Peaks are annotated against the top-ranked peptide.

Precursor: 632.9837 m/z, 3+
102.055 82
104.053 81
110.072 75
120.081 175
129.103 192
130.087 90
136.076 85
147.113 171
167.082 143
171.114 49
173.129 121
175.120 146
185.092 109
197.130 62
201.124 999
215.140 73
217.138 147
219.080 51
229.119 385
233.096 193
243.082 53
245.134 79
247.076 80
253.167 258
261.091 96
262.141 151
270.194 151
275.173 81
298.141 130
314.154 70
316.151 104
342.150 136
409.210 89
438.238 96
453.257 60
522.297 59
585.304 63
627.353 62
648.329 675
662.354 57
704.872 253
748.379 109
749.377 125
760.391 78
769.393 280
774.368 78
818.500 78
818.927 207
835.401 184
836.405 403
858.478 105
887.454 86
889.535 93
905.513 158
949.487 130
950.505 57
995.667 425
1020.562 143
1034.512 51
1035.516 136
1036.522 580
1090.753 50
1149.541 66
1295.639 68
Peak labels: 147.11 y1 +K | 262.14 y2 +D | 409.21 y3 +F | 522.30 y4 +L | 1295.64 y10 | 648.33 y10^2 | 704.87 y11^2 +L | 769.39 y12^2 +E | 818.93 y13^2 +V | 261.09 b2 +EM | 1149.54 b9 | 129.10 y1-H2O | 130.09 y1-NH3 | 760.39 y12-H2O^2 | 243.08 b2-H2O | 342.15 b3-H2O | 102.06 a1 | 233.10 a2 | 774.37 int. PMRYPE | 104.05 imm M | 120.08 imm F | 136.08 imm Y
Match: EMVELPMRYPELFDK
Estimated probability: 0.99
Competing matches: none close
Calculated monoisotopic mass: 1895.9161 Da | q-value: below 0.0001 | Source protein: CDC48 cell division cycle protein family member (MMP0176, Q6M0U2) | Position in protein: 191-205 | Measured neutral mass: 1895.929 Da
Probably mixed in: DISLSYFYGAK, charge 2, m/z 632.32; its peaks: 229.12 b2 | 275.17 y3 | 316.15 b3 | 438.24 y4 | 585.30 y5 | 835.40 y7 | 1035.52 y9

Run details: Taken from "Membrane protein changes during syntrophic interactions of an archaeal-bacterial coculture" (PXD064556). Species listed for the study: Nitratidesulfovibrio vulgaris str. Hildenborough and Methanococcus maripaludis S2. Conditions of this sample: material: whole cells; medium: CCMA medium, anaerobic, 37 °C; time: stationary phase. Proteins were digested with trypsin. Fragment spectra were generated by HCD and measured on Orbitrap Exploris 480.